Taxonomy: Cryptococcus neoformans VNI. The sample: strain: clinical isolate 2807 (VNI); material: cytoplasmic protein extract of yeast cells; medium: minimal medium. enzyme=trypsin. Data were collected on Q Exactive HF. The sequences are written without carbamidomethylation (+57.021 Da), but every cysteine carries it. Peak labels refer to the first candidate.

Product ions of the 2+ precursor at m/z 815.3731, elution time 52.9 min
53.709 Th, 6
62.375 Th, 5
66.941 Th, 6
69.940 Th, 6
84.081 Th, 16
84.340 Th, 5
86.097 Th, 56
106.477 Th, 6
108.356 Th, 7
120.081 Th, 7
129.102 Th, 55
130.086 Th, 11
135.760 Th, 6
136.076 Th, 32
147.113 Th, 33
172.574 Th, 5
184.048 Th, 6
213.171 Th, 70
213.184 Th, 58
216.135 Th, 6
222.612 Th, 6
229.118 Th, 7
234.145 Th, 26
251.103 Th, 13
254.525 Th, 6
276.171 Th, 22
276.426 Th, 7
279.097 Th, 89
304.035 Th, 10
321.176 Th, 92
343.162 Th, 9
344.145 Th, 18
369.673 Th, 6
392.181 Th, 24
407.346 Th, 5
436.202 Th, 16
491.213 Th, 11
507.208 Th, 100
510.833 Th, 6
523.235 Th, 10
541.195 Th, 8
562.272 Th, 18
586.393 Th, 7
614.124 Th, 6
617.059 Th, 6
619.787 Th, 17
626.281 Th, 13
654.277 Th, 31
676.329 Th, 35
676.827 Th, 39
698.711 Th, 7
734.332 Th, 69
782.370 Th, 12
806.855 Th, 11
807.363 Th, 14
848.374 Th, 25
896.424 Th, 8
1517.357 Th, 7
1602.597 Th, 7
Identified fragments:
84.081,K-NH3 immonium
86.097,L/I immonium
120.081,F immonium
129.102,y1-H2O
130.086,y1-NH3
136.076,Y immonium
147.113,y1
216.135,y2-H2O
229.118,int DL
234.145,y2
251.103,a2
276.171,int FK
279.097,b2
321.176,y3
344.145,int DLD
392.181,b3
436.202,y4
491.213,int DLDF
507.208,b4
523.235,y5
562.272,y10++
619.787,y11++
626.281,a5
654.277,b5
676.329,y12++
676.827,y12++ 13C
734.332,y7
782.370,b6
806.855,precursor-NH3++
807.363,precursor-NH3++ 13C
848.374,y8
Hits:
1) YDLDFKNPNSDSSK (99%)
Mods: none; Molecular formula: C70H104N18O27; Precursor mass error: -0.1 ppm; Cleavages seen: 11 of 13; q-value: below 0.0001; Protein's organism: Cryptococcus neoformans; Measured neutral mass: 1628.732 Da